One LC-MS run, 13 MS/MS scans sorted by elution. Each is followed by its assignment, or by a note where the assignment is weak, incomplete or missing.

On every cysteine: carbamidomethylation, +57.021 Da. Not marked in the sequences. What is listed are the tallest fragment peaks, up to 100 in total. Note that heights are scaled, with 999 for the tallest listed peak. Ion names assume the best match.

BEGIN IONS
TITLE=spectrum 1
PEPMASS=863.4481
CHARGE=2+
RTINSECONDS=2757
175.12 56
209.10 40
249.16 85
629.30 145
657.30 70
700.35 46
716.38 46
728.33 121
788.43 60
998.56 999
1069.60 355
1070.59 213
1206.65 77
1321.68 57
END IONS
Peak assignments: {"y1": 175.12, "int. HA": 209.10, "a2": 249.16, "a5": 629.30, "b5": 657.30, "y13-H2O^2": 716.38, "b6": 728.33, "y7": 788.43, "y9": 998.56, "y10": 1069.60, "y11": 1206.65, "y12": 1321.68}
Proposed peptide: YIQDHAPLSNAEVIR
Match probability: 0.90

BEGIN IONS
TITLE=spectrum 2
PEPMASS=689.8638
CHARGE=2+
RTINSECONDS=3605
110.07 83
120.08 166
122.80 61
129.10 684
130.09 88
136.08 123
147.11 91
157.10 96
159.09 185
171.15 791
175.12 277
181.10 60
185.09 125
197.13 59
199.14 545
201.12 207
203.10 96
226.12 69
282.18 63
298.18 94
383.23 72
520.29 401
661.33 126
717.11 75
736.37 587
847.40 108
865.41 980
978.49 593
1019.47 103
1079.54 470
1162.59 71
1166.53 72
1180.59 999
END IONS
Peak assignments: {"a2": 171.15, "y1": 175.12, "int. TT-H2O": 185.09, "b2": 199.14, "int. VT": 201.12, "int. TT": 203.10, "b3-H2O": 282.18, "b4-H2O": 383.23, "y4": 520.29, "y6": 736.37, "y7-H2O": 847.40, "y7": 865.41, "y8": 978.49, "y9": 1079.54, "y10-H2O": 1162.59, "y10": 1180.59}
Proposed peptide: VVTTLETDTMLR
Match probability: 0.99

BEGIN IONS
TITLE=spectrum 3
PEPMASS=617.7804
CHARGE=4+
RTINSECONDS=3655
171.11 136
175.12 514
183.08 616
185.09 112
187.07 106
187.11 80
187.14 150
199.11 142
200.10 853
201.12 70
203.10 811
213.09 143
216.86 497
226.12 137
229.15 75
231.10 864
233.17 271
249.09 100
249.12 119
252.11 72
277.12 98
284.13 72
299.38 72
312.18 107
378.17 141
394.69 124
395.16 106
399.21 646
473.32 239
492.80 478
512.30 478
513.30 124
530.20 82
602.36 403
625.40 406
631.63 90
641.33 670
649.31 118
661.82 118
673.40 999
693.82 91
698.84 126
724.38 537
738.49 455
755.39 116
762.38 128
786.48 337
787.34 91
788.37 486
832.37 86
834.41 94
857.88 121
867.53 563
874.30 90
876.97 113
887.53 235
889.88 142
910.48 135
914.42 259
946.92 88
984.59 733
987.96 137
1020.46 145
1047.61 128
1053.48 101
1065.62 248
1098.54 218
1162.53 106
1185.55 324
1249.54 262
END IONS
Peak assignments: {"y1": 175.12, "b2-NH3": 183.08, "b2": 200.10, "b3-NH3": 284.13, "y2": 312.18, "int. TEF": 378.17, "y6^2": 394.69, "y3": 399.21, "y4": 512.30, "int. DYNH": 530.20, "y5": 641.33, "y12-CH4SO^2": 661.82, "y12^2": 693.82, "y6": 788.37, "y14^2": 832.37, "y15-CH4SO^2": 857.88, "y15^2": 889.88, "y8-CH4SO": 910.48, "y10-CH4SO": 1098.54, "y10": 1162.53, "y11": 1249.54}
Proposed peptide: AQTEFLDYNHSGMSVM(ox)ELSHR
Match probability: 0.98
Further peaks fit a co-eluting peptide: KGNVILLEPTIAEAVKR, 3+, precursor 617.71. Ions: y4 473.32, y5 602.36, b6 625.40, y6 673.40, b7 738.49, y7 786.48, b8 867.53, y8 887.53, y9 984.59

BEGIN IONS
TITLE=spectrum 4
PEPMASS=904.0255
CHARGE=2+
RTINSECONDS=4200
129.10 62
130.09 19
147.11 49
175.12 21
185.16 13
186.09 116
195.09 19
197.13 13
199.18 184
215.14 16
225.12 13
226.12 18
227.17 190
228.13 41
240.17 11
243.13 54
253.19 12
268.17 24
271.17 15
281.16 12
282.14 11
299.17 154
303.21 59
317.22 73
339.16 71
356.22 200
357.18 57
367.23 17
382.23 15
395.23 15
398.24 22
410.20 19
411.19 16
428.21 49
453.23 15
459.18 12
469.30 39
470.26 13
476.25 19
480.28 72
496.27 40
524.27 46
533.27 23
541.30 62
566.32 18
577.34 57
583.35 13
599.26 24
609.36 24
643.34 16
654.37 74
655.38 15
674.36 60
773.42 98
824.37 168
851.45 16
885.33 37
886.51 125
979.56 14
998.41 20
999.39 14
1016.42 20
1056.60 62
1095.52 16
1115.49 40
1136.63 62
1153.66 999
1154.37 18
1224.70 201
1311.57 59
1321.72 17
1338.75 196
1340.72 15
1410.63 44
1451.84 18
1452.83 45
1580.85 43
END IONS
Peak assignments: {"y1": 175.12, "int. NA": 186.09, "a2": 199.18, "int. LE-CO": 215.14, "int. LE-H2O": 225.12, "int. APG": 226.12, "b2": 227.17, "int. LN": 228.13, "int. LE": 243.13, "int. PGI": 268.17, "int. LNA": 299.17, "y2": 303.21, "int. ELN-H2O": 339.16, "b3": 356.22, "int. ELN": 357.18, "int. ELNA": 428.21, "b4": 469.30, "int. LELN": 470.26, "b5-NH3": 566.32, "y10^2": 577.34, "b5": 583.35, "b6": 654.37, "y5": 674.36, "y6": 773.42, "y7": 886.51, "y9": 1056.60, "y10-NH3": 1136.63, "y10": 1153.66, "y11": 1224.70, "y12-NH3": 1321.72, "y12": 1338.75, "y13": 1451.84, "y14": 1580.85}
Proposed peptide: LLELNAPGIIVQNEKR
Match probability: 0.99

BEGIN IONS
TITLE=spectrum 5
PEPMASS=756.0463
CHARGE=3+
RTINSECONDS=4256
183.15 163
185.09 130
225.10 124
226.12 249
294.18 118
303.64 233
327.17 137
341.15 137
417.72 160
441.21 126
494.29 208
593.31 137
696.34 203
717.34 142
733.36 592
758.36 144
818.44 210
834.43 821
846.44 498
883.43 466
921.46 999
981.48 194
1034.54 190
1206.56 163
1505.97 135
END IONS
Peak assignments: {"y7^2": 417.72, "b6": 733.36, "y7": 834.43, "b7": 846.44, "b11": 1206.56}
Proposed peptide: VRDYAQIMGDGLIDDKITDK
Match probability: 0.60

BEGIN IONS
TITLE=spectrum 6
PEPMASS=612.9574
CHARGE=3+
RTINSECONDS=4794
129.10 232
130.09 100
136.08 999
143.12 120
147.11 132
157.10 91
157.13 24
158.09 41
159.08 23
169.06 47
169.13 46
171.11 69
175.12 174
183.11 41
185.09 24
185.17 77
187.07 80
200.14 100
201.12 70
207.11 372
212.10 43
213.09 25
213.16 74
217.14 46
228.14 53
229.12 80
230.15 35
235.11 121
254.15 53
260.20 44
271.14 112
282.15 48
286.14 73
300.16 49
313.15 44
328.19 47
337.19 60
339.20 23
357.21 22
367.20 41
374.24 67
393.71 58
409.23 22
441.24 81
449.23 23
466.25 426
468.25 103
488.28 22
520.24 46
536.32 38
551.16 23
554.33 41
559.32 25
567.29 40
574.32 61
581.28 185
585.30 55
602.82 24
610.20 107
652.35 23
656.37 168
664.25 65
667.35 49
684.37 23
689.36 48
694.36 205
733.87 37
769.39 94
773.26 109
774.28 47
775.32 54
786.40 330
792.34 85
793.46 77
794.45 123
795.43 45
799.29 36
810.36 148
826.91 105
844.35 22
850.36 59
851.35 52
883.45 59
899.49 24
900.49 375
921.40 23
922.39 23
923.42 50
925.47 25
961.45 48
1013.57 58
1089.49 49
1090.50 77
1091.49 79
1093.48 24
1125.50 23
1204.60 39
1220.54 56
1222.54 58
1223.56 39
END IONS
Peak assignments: {"y1-H2O": 129.10, "y1-NH3": 130.09, "y1": 147.11, "y2-H2O": 200.14, "y2-NH3": 201.12, "b3-NH3": 282.15, "b5-NH3": 468.25, "y12-NH3": 1220.54}
Proposed peptide: QLGVSDIESASCSVGEAK
Match probability: 0.60

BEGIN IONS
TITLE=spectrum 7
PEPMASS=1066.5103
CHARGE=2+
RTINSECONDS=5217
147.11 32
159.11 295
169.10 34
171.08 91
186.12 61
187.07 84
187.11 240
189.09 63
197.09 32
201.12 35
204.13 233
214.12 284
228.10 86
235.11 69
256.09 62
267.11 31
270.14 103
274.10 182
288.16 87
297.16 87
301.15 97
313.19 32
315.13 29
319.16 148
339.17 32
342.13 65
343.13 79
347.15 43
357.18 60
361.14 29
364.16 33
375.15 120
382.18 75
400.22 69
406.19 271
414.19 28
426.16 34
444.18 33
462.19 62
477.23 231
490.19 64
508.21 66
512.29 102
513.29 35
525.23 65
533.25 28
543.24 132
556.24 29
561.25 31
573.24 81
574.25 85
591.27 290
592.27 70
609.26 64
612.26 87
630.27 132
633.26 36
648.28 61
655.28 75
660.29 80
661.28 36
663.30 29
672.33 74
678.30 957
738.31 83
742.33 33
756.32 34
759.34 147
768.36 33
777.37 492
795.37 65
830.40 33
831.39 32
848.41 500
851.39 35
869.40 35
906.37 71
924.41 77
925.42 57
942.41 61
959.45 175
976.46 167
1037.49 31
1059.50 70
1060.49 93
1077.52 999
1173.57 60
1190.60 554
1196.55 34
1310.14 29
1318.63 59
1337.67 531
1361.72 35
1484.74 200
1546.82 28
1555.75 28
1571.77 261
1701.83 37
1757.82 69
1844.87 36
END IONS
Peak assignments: {"y1": 147.11, "a2": 159.11, "b2-H2O": 169.10, "int. TS-H2O": 171.08, "y2-H2O": 186.12, "int. GE": 187.07, "b2": 187.11, "int. TS": 189.09, "int. VT": 201.12, "y2": 204.13, "int. SF": 235.11, "int. SGE-H2O": 256.09, "b3-H2O": 270.14, "int. SGE": 274.10, "b3": 288.16, "y3-H2O": 301.15, "y3": 319.16, "b4-H2O": 357.18, "int. SFF-H2O": 364.16, "int. TSGE": 375.15, "int. SFF": 382.18, "int. TQAV": 400.22, "y4": 406.19, "b5-H2O": 414.19, "y5": 477.23, "a6": 533.25, "b6-H2O": 543.24, "b6": 561.25, "y6-NH3": 574.25, "y6": 591.27, "b7-H2O": 630.27, "b7": 648.28, "y7-H2O": 660.29, "y7-NH3": 661.28, "y7": 678.30, "y8": 777.37, "y9-H2O": 830.40, "y9-NH3": 831.39, "y9": 848.41, "b9-H2O": 924.41, "b9": 942.41, "y10-NH3": 959.45, "y10": 976.46, "b10-H2O": 1037.49, "y11-H2O": 1059.50, "y11-NH3": 1060.49, "y11": 1077.52, "y12-NH3": 1173.57, "y12": 1190.60, "y13": 1337.67, "y14": 1484.74, "y15": 1571.77, "y17": 1757.82, "y18": 1844.87}
Proposed peptide: SVTSGESFFITQAVSNASDGK
Match probability: 0.99

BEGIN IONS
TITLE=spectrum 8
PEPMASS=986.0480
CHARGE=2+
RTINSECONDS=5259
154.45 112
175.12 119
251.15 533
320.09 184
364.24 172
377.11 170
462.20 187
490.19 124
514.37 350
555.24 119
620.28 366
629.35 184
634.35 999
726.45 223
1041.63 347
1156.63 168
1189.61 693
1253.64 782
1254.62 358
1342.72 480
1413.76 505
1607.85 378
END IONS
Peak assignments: {"y1": 175.12, "b2": 251.15, "b3": 364.24, "y4": 514.37, "b6": 629.35, "y6": 726.45, "y9": 1041.63, "y11": 1342.72, "y12": 1413.76, "y14": 1607.85}
Proposed peptide: LHLGHAWDTTLPDIIIR
Match probability: 0.99
Further peaks fit a co-eluting peptide: GDM(ox)GIEVPFEM(ox)VPVYQK, 2+, precursor 985.97. Ions: b3 320.09, b4 377.11, b5 490.19, y5 634.35

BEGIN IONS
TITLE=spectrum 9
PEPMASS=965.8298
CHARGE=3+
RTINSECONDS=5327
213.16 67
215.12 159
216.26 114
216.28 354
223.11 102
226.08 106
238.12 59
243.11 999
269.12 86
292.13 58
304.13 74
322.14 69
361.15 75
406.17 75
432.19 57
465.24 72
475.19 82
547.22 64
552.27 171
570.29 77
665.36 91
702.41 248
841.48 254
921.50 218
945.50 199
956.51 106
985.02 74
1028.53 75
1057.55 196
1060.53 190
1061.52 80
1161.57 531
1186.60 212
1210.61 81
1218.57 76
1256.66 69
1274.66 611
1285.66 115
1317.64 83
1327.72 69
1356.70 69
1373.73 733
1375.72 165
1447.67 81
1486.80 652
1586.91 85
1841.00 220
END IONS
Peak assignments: {"int. VI": 213.16, "a3": 215.12, "b3-NH3": 226.08, "b3": 243.11, "int. GAY": 292.13, "b4": 406.17, "b6-NH3": 547.22, "y6": 702.41, "y8": 945.50, "y18^2": 956.51, "y19^2": 985.02, "y9": 1060.53, "y10": 1161.57, "y11": 1274.66, "y12-NH3": 1356.70, "y12": 1373.73, "y13": 1486.80, "y17": 1841.00}
Proposed peptide: NGAYASYLSGAGPTVIVLTDQDKADQIK
Match probability: 0.90

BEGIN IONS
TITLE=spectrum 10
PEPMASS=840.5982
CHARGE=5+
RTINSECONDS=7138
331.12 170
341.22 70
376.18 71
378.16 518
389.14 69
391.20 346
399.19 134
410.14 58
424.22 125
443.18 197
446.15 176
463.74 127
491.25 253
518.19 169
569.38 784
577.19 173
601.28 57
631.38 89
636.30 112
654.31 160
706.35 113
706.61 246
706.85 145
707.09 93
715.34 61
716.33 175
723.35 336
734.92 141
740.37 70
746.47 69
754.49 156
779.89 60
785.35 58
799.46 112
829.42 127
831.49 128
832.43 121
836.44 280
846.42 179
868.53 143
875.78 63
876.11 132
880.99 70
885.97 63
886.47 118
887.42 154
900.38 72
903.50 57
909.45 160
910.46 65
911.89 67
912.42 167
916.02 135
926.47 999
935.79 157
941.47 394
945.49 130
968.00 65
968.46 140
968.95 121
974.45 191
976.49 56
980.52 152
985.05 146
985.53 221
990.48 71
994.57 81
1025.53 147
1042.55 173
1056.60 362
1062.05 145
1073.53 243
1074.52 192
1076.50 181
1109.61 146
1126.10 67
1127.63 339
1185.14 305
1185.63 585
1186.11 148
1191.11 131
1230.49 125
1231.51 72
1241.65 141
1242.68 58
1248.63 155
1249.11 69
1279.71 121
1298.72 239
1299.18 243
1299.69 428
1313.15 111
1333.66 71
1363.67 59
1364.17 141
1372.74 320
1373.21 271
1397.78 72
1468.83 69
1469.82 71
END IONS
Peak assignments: {"int. DSQ": 331.12, "b3": 378.16, "int. YMD": 410.14, "int. FLY": 424.22, "int. PTED": 443.18, "int. DSQD": 446.15, "b4": 491.25, "y5": 569.38, "b5-H2O": 636.30, "b5": 654.31, "y14^2": 734.92, "y7": 754.49, "b6": 785.35, "y22^3": 832.43, "y8": 868.53, "b7": 900.38, "y17^2": 916.02, "y25^3": 941.47, "y18^2": 980.52, "y26^3": 990.48, "y10": 1056.60, "y19^2": 1062.05, "y20^2": 1126.10, "y11": 1185.63, "b10": 1230.49, "y12": 1298.72, "y13": 1397.78, "y14": 1468.83}
Proposed peptide: TEFLYMDSQDFPTEDEQYEAYKAVLEGMNGKPVVVR
Match probability: 0.99

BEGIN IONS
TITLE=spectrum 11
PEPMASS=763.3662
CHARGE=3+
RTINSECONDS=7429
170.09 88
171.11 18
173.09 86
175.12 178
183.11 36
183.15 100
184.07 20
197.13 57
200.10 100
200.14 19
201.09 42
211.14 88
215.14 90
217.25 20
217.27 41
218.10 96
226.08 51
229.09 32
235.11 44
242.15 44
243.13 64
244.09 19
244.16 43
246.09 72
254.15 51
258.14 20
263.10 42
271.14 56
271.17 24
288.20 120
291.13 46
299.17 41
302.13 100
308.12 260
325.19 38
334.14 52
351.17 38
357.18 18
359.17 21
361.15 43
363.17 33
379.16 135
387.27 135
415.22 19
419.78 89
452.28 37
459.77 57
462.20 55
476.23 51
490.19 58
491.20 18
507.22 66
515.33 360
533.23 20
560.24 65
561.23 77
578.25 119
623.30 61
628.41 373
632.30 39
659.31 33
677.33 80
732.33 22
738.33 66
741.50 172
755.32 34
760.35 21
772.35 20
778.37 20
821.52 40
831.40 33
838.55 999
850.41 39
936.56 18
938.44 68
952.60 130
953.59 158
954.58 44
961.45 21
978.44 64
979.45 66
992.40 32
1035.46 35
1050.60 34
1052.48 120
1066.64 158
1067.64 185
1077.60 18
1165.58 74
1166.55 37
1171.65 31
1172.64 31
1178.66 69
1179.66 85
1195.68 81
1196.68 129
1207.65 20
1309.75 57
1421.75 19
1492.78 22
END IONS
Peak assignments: {"a2": 218.10, "b2": 246.09, "y2-H2O": 258.14, "b3": 359.17, "y6-NH3^2": 361.15, "y4": 476.23, "y5": 623.30, "y6": 738.33, "y8": 938.44, "b9-H2O": 992.40, "y9-NH3": 1035.46, "y9": 1052.48, "y10": 1165.58}
Proposed peptide: NMIDYGSQTLLNSLDFAEEK
Match probability: 0.90
Further peaks fit a co-eluting peptide: SGYAQAVTAELENNPLIQVIR, 3+, precursor 762.74. Ions: y1 175.12, y2 288.20, b3 308.12, b4 379.16, y3 387.27, b5 507.22, y4 515.33, b6 578.25, y5 628.41, b7 677.33, y6 741.50, b8 778.37, y7 838.55, y8 952.60, y9 1066.64

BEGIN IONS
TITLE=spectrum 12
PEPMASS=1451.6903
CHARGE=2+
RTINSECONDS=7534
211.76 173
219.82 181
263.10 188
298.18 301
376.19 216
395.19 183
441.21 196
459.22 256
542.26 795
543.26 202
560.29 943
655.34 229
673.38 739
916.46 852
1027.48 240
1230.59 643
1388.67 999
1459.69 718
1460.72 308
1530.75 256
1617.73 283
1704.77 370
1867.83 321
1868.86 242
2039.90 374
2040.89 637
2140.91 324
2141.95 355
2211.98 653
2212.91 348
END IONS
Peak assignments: {"b2": 263.10, "b3": 376.19, "b4-H2O": 459.22, "y5": 560.29, "y6": 673.38, "y8": 916.46, "y9-NH3": 1027.48, "y10": 1230.59, "y12": 1388.67, "y13": 1459.69, "y14": 1530.75, "y16": 1704.77, "y17": 1867.83, "y19": 2039.90, "y19 M+1": 2040.89, "y21": 2211.98, "b21-NH3": 2212.91}
Proposed peptide: FDLTTIATGDYSSAAGTWQNELGDQLK
Match probability: 0.90

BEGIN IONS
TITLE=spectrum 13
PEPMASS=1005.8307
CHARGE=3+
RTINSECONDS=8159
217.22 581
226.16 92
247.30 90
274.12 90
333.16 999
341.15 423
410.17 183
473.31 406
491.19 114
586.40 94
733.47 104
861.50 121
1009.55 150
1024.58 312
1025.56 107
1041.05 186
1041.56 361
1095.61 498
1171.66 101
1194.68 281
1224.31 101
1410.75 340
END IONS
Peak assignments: {"int. PK": 226.16, "b3": 333.16, "int. DPQ": 341.15, "int. FFD": 410.17, "y5": 473.31, "y6": 586.40, "y7": 733.47, "y8": 861.50, "y9": 1024.58, "y19^2": 1041.05, "y19^2 M+1": 1041.56, "y10": 1095.61, "y11": 1194.68, "y13": 1410.75}
Proposed peptide: NAFFDPQDPKGM(ox)QLSEVAYQFLGGLVK
Match probability: 0.90

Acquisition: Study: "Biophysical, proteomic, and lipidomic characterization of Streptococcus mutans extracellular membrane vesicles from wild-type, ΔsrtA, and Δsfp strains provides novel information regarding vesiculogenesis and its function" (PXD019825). Organism(s): Streptococcus mutans serotype C. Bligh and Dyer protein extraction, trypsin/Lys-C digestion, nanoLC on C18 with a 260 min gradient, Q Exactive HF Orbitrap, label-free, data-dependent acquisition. Conditions of this sample: material: cytoplasmic membrane; medium: Terleckyj defined medium; genotype: srtA deletion. Enzyme used for proteolysis: trypsin. These spectra were measured on Q Exactive HF.